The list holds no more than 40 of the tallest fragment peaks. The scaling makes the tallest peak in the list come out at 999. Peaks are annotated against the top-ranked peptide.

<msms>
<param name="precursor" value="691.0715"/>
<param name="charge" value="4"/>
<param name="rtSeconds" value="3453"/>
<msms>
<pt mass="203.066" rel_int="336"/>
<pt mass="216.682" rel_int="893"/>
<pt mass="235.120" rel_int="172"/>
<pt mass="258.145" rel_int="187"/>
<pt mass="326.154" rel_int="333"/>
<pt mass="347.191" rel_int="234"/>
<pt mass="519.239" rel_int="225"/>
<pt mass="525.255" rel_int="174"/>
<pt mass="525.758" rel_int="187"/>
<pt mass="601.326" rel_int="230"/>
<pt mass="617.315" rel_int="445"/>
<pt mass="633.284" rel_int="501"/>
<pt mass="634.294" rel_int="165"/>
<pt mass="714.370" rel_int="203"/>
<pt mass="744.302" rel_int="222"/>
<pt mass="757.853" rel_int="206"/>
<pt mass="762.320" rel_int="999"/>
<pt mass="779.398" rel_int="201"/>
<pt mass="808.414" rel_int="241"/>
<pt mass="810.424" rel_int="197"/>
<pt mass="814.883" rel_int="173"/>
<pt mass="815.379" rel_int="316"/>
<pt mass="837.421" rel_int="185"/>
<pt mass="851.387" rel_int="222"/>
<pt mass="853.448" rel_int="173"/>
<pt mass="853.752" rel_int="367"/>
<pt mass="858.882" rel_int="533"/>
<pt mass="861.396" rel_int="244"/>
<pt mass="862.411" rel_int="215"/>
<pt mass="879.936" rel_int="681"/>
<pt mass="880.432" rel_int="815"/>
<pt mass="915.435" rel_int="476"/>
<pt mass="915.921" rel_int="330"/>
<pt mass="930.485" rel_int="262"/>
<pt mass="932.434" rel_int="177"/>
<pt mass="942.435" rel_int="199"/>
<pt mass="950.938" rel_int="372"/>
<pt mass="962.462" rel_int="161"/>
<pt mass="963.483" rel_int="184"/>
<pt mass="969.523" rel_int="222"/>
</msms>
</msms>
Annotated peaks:
- 347.191: y3+ +AEK
- 519.239: y5+ +GD
- 633.284: y6+ +N
- 762.320: y7+ +E
- 861.396: y8+ +V
- 932.434: y9+ +A
- 779.398: y14++
- 853.752: y22+++
- 203.066: b2+ +SD
- 851.387: b14++
- 915.435: b15++ +Q
- 950.938: b16++ +A
- 634.294: b16+++
- 258.145: y2-H2O+
- 744.302: y7-H2O+
- 942.435: b16-NH3++
Sequence: SDTNEWNKNDDRLLQAVENGDAEK
Match probability: 0.90
Modified residues: none | Formula: C113H177N35O46 | Matched intensity: 41% | Cleavages seen: 9 of 23 | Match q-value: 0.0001 | From protein: Ankycorbin (Rai14, Q9EP71) | Residues: 11-34 | Organism: Mus musculus | Precursor neutral mass: 2760.257 Da | Order not shown by the fragments: S1-D2, T3-D10, D11-L14, G20-D21, A22-K24

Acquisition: The sample was taken from Mus musculus. Experimental condition: strain: NRAS-mutated mouse melanoma cells; material: cultured melanoma cells; medium: HAM F-12 with 10% fetal bovine serum; extract: anti-ARAF immunoprecipitation, on-bead tryptic digest. enzyme=trypsin. The instrument in this experiment was Q Exactive HF-X; ions were fragmented by HCD.